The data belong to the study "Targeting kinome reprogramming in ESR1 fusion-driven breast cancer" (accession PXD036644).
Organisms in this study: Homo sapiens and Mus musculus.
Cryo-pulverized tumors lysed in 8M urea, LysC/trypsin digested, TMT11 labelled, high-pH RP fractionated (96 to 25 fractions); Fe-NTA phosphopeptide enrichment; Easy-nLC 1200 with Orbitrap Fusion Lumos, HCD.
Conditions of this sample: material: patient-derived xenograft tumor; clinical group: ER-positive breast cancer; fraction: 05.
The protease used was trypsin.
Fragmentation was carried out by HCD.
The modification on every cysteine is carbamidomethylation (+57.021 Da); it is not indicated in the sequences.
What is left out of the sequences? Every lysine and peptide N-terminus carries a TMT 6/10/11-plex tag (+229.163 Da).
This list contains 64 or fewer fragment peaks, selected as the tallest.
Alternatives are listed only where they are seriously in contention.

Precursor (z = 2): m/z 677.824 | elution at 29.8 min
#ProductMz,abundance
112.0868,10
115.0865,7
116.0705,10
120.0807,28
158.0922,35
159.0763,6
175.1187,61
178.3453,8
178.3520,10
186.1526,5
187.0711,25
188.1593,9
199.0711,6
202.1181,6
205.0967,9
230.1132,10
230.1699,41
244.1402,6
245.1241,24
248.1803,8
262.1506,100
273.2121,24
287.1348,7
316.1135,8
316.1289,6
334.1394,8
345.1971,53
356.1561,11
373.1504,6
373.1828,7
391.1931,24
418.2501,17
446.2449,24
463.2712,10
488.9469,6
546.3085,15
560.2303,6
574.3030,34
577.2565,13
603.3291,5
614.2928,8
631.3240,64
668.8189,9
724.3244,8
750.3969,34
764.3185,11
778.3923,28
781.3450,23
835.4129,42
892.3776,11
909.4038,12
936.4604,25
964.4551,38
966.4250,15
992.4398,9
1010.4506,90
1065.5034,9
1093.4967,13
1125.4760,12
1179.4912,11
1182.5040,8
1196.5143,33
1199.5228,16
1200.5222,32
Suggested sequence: DTQGFGEESR [very strong]
Modifications: only the fixed ones | Molecular formula: C53[13C]4H88N15[15N]O22 | Monoisotopic mass: 1353.6364 Da | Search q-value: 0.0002 | Source protein: Small integral membrane protein 7 (SMIM7, Q9BQ49) | Residues: 27-36 | Species: Homo sapiens | Observed mass: 1353.633 Da
Assignments: 112.0868: imm. R-NH3, 120.0807: imm. F, 158.0922: y1-NH3, 159.0763: internal-GE-CO, 175.1187: y1, 187.0711: internal-GE, 202.1181: internal-TQ-CO, 205.0967: internal-GF, 230.1132: internal-TQ, 230.1699: intact tag, 244.1402: y2-H2O, 245.1241: y2-NH3, 262.1506: y2, 287.1348: internal-TQG, 316.1135: internal-GEE, 316.1289: internal-FGE-H2O, 334.1394: internal-FGE, 345.1971: b1, 373.1828: y3-H2O, 391.1931: y3, 418.2501: a2, 446.2449: b2, 546.3085: a3, 560.2303: y5-NH3, 574.3030: b3, 577.2565: y5, 603.3291: a4, 614.2928: b4-NH3, 631.3240: b4, 668.8189: parent-H2O++, 724.3244: y6, 750.3969: a5, 764.3185: y7-NH3, 778.3923: b5, 781.3450: y7, 835.4129: b6, 892.3776: y8-NH3, 909.4038: y8, 936.4604: a7, 964.4551: b7, 992.4398: y9-H2O, 1010.4506: y9, 1065.5034: a8, 1093.4967: b8